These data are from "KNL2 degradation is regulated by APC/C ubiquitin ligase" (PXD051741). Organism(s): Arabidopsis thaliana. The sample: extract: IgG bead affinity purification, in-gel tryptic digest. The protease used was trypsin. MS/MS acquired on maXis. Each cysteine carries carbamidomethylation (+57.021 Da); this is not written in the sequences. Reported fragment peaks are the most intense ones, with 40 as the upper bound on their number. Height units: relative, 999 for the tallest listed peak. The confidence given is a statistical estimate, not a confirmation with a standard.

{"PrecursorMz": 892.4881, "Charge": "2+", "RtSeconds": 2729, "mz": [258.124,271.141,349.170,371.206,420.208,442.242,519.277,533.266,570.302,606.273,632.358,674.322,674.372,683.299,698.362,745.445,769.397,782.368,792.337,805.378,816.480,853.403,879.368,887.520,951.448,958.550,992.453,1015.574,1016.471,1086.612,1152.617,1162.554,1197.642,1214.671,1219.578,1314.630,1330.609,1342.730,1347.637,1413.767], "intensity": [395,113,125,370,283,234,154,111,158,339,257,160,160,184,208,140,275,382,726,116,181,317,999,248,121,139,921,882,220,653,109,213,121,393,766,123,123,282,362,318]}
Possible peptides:
* AWIAQQAGAAAILVADSK (high, 99%)
Modifications: none
Calculated mass: 1782.9628 Da
Matched intensity: 49%
Precursor neutral mass: 1782.962 Da
Assigned peaks: 258.124 [b_2] | 271.141 [internal-AGAA] | 349.170 [y_3] | 371.206 [b_3] | 420.208 [y_4] | 442.242 [b_4] | 519.277 [y_5] | 570.302 [b_5] | 632.358 [y_6] | 698.362 [b_6] | 745.445 [y_7] | 769.397 [b_7] | 816.480 [y_8] | 887.520 [y_9] | 958.550 [y_10] | 1015.574 [y_11] | 1086.612 [y_12] | 1152.617 [b_12] | 1197.642 [y_13-NH3] | 1214.671 [y_13] | 1342.730 [y_14] | 1413.767 [y_15]